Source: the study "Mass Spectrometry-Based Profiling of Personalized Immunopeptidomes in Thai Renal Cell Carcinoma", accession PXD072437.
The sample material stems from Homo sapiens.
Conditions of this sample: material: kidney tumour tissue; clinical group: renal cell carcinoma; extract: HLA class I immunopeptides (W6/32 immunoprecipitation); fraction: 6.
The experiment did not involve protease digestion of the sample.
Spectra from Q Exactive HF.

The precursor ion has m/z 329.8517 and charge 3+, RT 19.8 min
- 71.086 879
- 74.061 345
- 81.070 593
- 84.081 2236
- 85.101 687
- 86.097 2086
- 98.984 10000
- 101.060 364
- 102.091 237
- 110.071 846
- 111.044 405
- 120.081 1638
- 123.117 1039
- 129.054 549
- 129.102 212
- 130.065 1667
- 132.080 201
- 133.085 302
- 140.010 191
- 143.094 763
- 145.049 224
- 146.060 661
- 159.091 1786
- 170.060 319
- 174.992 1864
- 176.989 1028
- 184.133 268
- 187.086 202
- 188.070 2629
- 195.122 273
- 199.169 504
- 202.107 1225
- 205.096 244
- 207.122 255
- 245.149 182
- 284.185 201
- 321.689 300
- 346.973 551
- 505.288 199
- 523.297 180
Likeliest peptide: KAVHSFLW
Certainty: 90%
Also possible: none
Formula: C49H70N12O10; Monoisotopic mass: 986.5338 Da; Error: -0.5 ppm; Bonds covered: 2 of 7; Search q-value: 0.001; Source protein: Diamine oxidase [copper-containing] (AOC1, P19801); Residues: 42-49; Organism: Homo sapiens; Order taken from the database: K1-S5, F6-L7
Identified fragments:
84.081  immonium K-NH3
86.097  immonium L/I
110.071  immonium H
120.081  immonium F
159.091  immonium W
187.086  y_1-H2O
205.096  y_1
505.288  b_5-H2O
523.297  b_5